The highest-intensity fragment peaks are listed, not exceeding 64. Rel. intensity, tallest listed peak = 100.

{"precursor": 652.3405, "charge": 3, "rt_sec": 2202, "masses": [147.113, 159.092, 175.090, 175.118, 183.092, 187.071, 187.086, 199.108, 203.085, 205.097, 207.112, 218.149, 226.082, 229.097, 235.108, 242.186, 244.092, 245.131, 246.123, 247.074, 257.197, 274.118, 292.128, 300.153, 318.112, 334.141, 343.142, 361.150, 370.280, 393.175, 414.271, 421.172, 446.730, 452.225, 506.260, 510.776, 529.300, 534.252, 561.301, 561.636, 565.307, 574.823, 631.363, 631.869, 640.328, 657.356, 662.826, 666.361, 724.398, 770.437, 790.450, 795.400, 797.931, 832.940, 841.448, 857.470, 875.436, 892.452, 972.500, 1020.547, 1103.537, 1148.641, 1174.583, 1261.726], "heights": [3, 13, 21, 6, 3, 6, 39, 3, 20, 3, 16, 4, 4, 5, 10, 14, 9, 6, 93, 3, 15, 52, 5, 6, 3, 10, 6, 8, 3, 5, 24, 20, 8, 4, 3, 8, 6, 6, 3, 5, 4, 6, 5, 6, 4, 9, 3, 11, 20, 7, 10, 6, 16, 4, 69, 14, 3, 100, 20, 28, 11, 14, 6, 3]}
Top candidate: SWSFGEIKKPETINYR
Conf.: 0.99
PTMs: none
Chemical formula: C90H135N23O26
Precursor error: +2.5 ppm
Backbone bonds with an ion: 12 of 15
Protein match: DNA-directed RNA polymerase subunit beta' (rpoC, Q9AAU1)
Taxon: Caulobacter vibrioides
Interpreted peaks: y7 (892.452), a2 (246.123), y14^2 (841.448), b2 (274.118), y8 (1020.547), int(SFGE) (421.172), y12^2 (724.398), y13^2 (797.931), int(SF-CO) (207.112), int(KK) (257.197), int(IK) (242.186), y9 (1148.641), imm(W) (159.092), y5 (666.361), int(FGE) (334.141), int(SF) (235.108), y8^2 (510.776), b3 (361.150), y7^2 (446.730), b3-H2O (343.142), y6 (795.400), int(GEI) (300.153), y9^2 (574.823), y10^2 13C (631.869), y1 (175.118), int(GE) (187.071), y10^2 (631.363), int(SFG) (292.128), y14^3 13C (561.636), y14-NH3^2 (832.940), y3 (452.225), y4 (565.307), y10 (1261.726), int(IKK) (370.280), int(FG) (205.097), y14^3 (561.301)
Likely co-fragmented peptide: MAMDSLQDPVAK (2+, m/z 653.31): y1 (147.113), b2 (203.085), y2 (218.149), y4 (414.271), y5 (529.300), y6 (657.356), y7 (770.437), y8 (857.470), y9 (972.500), y10 (1103.537), y11 (1174.583)

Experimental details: Sample species: Caulobacter vibrioides. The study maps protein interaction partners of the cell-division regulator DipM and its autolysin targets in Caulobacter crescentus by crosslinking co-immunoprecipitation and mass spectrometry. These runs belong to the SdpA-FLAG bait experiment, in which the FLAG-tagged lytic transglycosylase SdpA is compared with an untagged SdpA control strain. Conditions of this sample: strain: NA1000 derivative; material: cells; extract: anti-FLAG co-immunoprecipitation after formaldehyde crosslinking. The enzyme used for digestion was trypsin. How were the spectra acquired? On Q Exactive Plus, using HCD.